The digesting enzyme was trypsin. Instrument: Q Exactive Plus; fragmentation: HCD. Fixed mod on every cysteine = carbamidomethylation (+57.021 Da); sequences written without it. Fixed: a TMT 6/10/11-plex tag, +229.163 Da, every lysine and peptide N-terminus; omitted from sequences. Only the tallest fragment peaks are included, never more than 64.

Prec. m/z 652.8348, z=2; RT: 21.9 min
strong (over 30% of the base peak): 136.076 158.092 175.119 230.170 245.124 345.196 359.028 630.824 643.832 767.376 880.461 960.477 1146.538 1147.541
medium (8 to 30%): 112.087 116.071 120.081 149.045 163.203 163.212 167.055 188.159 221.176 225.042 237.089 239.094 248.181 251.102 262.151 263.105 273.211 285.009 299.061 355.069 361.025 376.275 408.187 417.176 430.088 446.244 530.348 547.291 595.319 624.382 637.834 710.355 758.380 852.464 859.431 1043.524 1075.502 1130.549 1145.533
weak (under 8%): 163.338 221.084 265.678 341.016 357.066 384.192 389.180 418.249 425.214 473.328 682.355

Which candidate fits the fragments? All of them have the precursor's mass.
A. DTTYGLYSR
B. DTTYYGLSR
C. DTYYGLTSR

The answer is DTTYGLYSR, option A. The b and y ions that match come to 15 for A, 12 for B and 8 for C.

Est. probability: 90%
Identified fragments: 112.087: imm(R-NH3), 136.076: imm(Y), 158.092: y1-NH3, 175.119: y1, 230.170: intact tag, 245.124: y2-NH3, 251.102: internal YS, 262.151: y2, 345.196: b1, 408.187: y3-NH3, 418.249: a2, 425.214: y3, 446.244: b2, 547.291: b3, 595.319: y5, 643.832: p-H2O^2+, 710.355: b4, 758.380: y6, 767.376: b5, 852.464: a6, 859.431: y7, 880.461: b6, 960.477: y8, 1043.524: b7, 1130.549: b8